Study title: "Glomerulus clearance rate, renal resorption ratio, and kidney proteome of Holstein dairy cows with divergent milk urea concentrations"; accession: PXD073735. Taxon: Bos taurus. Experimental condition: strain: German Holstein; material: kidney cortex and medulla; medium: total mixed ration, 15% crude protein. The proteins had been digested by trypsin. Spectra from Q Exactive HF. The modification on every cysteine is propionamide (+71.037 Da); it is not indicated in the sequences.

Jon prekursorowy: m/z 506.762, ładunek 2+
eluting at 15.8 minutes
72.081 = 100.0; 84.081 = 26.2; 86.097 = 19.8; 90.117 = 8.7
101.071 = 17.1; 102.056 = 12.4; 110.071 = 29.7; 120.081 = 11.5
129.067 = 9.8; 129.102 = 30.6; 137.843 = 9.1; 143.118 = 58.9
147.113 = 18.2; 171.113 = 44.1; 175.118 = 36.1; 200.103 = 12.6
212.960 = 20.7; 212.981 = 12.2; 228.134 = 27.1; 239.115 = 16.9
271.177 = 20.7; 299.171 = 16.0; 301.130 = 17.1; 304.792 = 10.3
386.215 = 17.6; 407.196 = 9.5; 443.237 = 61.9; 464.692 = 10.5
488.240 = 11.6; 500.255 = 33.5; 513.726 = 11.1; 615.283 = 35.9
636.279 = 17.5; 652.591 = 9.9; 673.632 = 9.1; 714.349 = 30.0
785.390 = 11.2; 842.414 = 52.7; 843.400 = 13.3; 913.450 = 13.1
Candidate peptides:
#1 VAGAVDNPNR | 99%
Mods: none
Calculated monoisotopic mass: 1011.5098 Da
Backbone bonds with an ion: 8 of 9
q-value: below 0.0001
From protein: Protein KTI12 homolog (KTI12, Q148I5)
Position in protein: 119-128
Precursor neutral mass: 1011.509 Da
Residues whose order the peaks leave open: P8-N9
Annotation:
72.081 = 100.0 "imm V"; 84.081 = 26.2 "unknown"; 86.097 = 19.8 "unknown"; 90.117 = 8.7 "unknown"
101.071 = 17.1 "AG-CO internal"; 102.056 = 12.4 "unknown"; 110.071 = 29.7 "unknown"; 120.081 = 11.5 "unknown"
129.067 = 9.8 "AG internal"; 129.102 = 30.6 "unknown"; 137.843 = 9.1 "unknown"; 143.118 = 58.9 "a2"
147.113 = 18.2 "unknown"; 171.113 = 44.1 "b2"; 175.118 = 36.1 "y1"; 200.103 = 12.6 "AGA internal"
212.960 = 20.7 "unknown"; 212.981 = 12.2 "unknown"; 228.134 = 27.1 "b3"; 239.115 = 16.9 "unknown"
271.177 = 20.7 "a4"; 299.171 = 16.0 "b4"; 301.130 = 17.1 "unknown"; 304.792 = 10.3 "unknown"
386.215 = 17.6 "y3"; 407.196 = 9.5 "unknown"; 443.237 = 61.9 "unknown"; 464.692 = 10.5 "unknown"
488.240 = 11.6 "unknown"; 500.255 = 33.5 "y4"; 513.726 = 11.1 "unknown"; 615.283 = 35.9 "y5"
636.279 = 17.5 "unknown"; 652.591 = 9.9 "unknown"; 673.632 = 9.1 "unknown"; 714.349 = 30.0 "y6"
785.390 = 11.2 "y7"; 842.414 = 52.7 "y8"; 843.400 = 13.3 "unknown"; 913.450 = 13.1 "y9"